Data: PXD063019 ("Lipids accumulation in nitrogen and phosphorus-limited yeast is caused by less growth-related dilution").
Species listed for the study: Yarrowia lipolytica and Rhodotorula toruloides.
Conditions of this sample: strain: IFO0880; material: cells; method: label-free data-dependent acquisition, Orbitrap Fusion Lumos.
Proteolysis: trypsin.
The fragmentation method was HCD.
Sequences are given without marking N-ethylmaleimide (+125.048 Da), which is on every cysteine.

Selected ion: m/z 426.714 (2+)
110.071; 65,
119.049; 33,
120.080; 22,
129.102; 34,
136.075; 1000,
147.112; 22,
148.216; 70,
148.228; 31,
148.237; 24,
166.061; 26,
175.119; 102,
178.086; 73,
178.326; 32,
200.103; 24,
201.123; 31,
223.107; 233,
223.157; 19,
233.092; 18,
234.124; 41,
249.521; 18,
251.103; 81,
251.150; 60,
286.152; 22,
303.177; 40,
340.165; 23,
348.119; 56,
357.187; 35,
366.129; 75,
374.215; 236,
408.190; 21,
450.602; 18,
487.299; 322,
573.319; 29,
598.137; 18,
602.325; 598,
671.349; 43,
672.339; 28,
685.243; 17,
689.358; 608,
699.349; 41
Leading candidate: YSDIAQR
P(correct): 0.99
Mods: none; Formula: C36H57N11O13; Theoretical neutral mass: 851.4137 Da; Bond coverage: 6 of 6; Residues whose order the peaks leave open: none
Interpreted peaks:
| m/z | ion |
|---|---|
| 175.119 | y1 |
| 303.177 | y2 |
| 374.215 | y3 |
| 487.299 | y4 |
| 602.325 | y5 |
| 689.358 | y6 |
| 251.103 | b2 |
| 366.129 | b3 |
| 286.152 | y2-17 |
| 357.187 | y3-17 |
| 671.349 | y6-18 |
| 233.092 | b2-18 |
| 348.119 | b3-18 |
| 223.107 | a2 |
| 200.103 | int. AQ |
| 136.075 | imm Y |